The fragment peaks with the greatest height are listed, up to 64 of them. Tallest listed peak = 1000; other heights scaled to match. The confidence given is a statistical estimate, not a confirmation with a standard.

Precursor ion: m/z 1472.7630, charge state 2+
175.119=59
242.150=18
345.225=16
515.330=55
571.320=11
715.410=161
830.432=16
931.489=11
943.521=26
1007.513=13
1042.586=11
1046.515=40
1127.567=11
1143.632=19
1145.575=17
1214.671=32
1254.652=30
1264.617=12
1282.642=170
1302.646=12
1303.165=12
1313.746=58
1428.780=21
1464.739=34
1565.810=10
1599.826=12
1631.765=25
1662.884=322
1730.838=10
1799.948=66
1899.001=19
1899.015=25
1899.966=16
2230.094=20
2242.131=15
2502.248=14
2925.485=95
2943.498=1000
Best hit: AGLVTFNLDDVHPHDVATVLDAEGIAVR (near certain)
Modifications: none | Chemical formula: C130H206N36O42 | Error: +0.8 ppm | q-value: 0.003 | Protein match: Cysteine desulfurase SufS (sufS, O32164) | Taxon: Bacillus subtilis | Precursor neutral mass: 2943.511 Da
Ion assignments:
175.119=59 = y1
242.150=18 = b3
345.225=16 = y3
515.330=55 = y5
571.320=11 = b6-18
715.410=161 = y7
830.432=16 = y8
931.489=11 = b9
943.521=26 = y9
1007.513=13 = y19^2
1042.586=11 = y10
1046.515=40 = b10
1127.567=11 = b11-18
1143.632=19 = y11
1145.575=17 = b11
1214.671=32 = y12
1254.652=30 = a12
1264.617=12 = b12-18
1282.642=170 = b12
1302.646=12 = y24^2
1303.165=12 = unassigned
1313.746=58 = y13
1428.780=21 = y14
1464.739=34 = unassigned
1565.810=10 = y15
1599.826=12 = unassigned
1631.765=25 = b15
1662.884=322 = y16
1730.838=10 = b16
1799.948=66 = y17
1899.001=19 = unassigned
1899.015=25 = y18
1899.966=16 = unassigned
2230.094=20 = b21
2242.131=15 = y21
2502.248=14 = unassigned
2925.485=95 = unassigned
2943.498=1000 = unassigned

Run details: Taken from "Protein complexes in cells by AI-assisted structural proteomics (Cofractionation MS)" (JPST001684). Sample: Bacillus subtilis subsp. subtilis str. 168. Sample details: strain: 168. Enzyme used for proteolysis: trypsin. Spectrometer: Q Exactive.